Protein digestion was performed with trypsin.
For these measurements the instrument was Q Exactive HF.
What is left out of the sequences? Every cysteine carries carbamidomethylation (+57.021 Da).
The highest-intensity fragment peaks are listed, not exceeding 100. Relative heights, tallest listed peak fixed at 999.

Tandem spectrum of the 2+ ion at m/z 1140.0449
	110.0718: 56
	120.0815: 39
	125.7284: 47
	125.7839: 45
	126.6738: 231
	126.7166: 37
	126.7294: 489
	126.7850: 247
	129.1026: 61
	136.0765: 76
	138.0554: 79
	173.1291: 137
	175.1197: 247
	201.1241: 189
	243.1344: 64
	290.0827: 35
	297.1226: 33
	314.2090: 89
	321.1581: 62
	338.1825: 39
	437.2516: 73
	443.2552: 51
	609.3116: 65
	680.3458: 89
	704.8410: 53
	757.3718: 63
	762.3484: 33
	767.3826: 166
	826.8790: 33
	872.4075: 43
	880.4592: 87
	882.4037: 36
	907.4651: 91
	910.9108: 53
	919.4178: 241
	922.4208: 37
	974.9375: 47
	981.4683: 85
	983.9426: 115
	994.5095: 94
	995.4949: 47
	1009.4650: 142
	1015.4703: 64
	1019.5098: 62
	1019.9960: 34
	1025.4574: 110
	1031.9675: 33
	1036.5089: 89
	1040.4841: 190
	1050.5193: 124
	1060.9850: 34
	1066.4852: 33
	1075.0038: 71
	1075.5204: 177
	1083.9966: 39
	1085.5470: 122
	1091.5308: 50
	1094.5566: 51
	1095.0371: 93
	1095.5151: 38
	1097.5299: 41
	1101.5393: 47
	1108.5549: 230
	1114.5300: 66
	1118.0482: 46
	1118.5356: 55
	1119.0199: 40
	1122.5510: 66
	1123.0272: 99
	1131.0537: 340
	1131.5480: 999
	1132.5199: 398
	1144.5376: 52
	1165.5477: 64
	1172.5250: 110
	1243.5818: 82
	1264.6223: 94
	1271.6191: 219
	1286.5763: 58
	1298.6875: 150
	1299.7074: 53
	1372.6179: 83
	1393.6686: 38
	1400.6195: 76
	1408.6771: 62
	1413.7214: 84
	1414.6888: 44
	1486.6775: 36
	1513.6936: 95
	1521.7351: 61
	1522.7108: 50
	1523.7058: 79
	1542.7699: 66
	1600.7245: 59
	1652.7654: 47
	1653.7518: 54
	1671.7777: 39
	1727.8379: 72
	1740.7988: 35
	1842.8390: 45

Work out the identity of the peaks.
136.0765: immonium Y; 175.1197: y1; 290.0827: b2; 321.1581: y2-NH3; 338.1825: y2; 437.2516: y3; 680.3458: y5; 907.4651: y7; 995.4949: y16++; 1015.4703: b8; 1036.5089: y8; 1075.5204: y17++; 1114.5300: b9; 1131.0537: precursor-H2O++; 1131.5480: precursor-NH3++; 1165.5477: y9; 1243.5818: b10; 1264.6223: y10; 1372.6179: b11; 1393.6686: y11; 1486.6775: b12; 1521.7351: y12; 1842.8390: b15

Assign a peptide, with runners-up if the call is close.
ECAQLRQEVEENLNEVYR
Match probability: 0.99
Other possibilities: -